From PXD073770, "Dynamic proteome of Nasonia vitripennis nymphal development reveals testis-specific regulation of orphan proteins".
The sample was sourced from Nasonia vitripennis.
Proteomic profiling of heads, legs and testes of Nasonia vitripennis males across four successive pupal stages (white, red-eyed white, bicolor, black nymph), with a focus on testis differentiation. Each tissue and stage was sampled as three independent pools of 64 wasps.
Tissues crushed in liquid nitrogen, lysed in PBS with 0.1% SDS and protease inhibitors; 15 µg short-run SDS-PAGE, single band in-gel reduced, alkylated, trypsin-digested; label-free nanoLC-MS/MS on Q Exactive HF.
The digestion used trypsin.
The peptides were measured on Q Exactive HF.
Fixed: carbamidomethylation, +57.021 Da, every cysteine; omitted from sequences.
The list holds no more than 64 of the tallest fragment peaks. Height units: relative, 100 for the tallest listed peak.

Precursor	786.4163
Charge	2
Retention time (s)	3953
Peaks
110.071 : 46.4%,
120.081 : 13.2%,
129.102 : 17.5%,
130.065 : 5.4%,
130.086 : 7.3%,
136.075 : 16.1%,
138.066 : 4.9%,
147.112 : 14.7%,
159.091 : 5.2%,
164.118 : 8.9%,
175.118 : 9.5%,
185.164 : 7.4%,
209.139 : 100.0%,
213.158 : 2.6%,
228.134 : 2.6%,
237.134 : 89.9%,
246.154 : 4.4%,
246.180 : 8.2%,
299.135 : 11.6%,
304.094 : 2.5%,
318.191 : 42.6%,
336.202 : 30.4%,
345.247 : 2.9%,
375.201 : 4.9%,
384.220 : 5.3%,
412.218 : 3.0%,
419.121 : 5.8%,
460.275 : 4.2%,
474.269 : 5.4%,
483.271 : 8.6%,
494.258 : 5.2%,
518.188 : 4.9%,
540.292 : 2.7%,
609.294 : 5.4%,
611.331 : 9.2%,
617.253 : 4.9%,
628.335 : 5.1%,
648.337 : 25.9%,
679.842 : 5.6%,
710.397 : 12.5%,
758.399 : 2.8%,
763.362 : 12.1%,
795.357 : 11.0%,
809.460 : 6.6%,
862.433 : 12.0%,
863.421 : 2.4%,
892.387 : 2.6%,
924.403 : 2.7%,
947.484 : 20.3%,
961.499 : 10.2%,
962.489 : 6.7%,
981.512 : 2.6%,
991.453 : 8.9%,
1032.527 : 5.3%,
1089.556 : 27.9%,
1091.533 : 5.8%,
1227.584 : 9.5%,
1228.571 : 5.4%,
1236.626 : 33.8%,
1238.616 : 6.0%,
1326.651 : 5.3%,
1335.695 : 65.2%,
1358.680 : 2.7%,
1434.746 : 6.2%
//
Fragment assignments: 147.112 y1 +K, 246.180 y2 +V, 345.247 y3 +V, 460.275 y4 +D, 648.337 y6 +GM, 763.362 y7 +D, 862.433 y8 +V, 961.499 y9 +V, 1032.527 y10 +A, 1089.556 y11 +G, 1236.626 y12 +F, 1335.695 y13 +V, 1434.746 y14 +V, 237.134 b2 +HV, 336.202 b3 +V, 483.271 b4 +F, 540.292 b5 +G, 611.331 b6 +A, 710.397 b7 +V, 809.460 b8 +V, 981.512 b10 +DG, 1227.584 b12 +MD, 1326.651 b13 +V, 129.102 y1-H2O, 130.086 y1-NH3, 318.191 b3-H2O, 209.139 a2, 228.134 internal GAV, 304.094 internal DGM, 375.201 internal VFGA, 419.121 internal DGMD, 110.071 H immonium, 120.081 F immonium
Top hit: HVVFGAVVDGMDVVK - 99%
Chemical formula: C71H114N18O20S | Calculated mass: 1570.8177 Da | Precursor mass error: +0.2 ppm | Explained intensity: 77% | Source protein: Peptidyl-prolyl cis-trans isomerase (100114083, K7IM71) | Position in protein: 126-140 | Measured neutral mass: 1570.818 Da | Order not fixed by the main ion series: none